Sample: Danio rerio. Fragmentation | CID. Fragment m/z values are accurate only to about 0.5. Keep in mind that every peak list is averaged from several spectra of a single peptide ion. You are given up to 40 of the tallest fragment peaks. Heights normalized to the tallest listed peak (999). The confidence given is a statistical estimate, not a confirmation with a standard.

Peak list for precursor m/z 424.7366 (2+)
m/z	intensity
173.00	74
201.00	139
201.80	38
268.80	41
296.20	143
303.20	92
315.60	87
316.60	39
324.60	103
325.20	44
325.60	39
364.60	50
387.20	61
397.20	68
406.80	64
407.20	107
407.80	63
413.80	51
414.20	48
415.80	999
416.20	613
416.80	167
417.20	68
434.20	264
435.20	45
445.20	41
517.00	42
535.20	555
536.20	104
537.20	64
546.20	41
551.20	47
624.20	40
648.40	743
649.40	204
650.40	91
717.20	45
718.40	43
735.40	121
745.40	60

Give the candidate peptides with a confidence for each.
LSLTMQR (confident)

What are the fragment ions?
| m/z | ion |
|---|---|
| 303.20 | y2+ |
| 434.20 | y3+ |
| 535.20 | y4+ |
| 648.40 | y5+ |
| 324.60 | y5++ |
| 735.40 | y6+ |
| 201.00 | b2+ |
| 546.20 | b5+ |
| 296.20 | b3-H2O+ |
| 397.20 | b4-H2O+ |
| 415.80 | precursor-H2O++ |
| 435.20 | y3+ iso1 |
| 536.20 | y4+ iso1 |
| 649.40 | y5+ iso1 |